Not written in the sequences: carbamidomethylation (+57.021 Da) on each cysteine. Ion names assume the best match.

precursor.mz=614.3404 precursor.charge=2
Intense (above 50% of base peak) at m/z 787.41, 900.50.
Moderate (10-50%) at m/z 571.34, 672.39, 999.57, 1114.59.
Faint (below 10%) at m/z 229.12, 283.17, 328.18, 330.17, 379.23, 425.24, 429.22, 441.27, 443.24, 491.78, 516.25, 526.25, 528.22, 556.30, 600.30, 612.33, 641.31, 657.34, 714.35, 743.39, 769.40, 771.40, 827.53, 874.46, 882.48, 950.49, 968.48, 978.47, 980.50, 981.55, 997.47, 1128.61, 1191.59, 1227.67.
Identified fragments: 229.12 = b2; 328.18 = b3; 425.24 = internal PDVI; 441.27 = b4; 491.78 = y9-NH3^2; 556.30 = b5; 571.34 = y5; 657.34 = b6; 672.39 = y6; 769.40 = y7-H2O; 787.41 = y7; 882.48 = y8-H2O; 900.50 = y8; 950.49 = b9-H2O; 968.48 = b9; 981.55 = y9-H2O; 999.57 = y9; 1114.59 = y10; 1227.67 = prec
Possible identities:
  IDVLDTPDVIK	99%
Error: -7.8 ppm
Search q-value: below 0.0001
Taxon: Periconia digitata
Stretches of unproven order: P7-V9, I10-K11

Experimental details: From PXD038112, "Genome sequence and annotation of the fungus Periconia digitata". Taxonomy: Periconia digitata. Conditions of this sample: strain: Y3 (CNCM I-4278); material: mycelium. Proteins were proteolysed with trypsin. Note that the instrument was timsTOF Pro.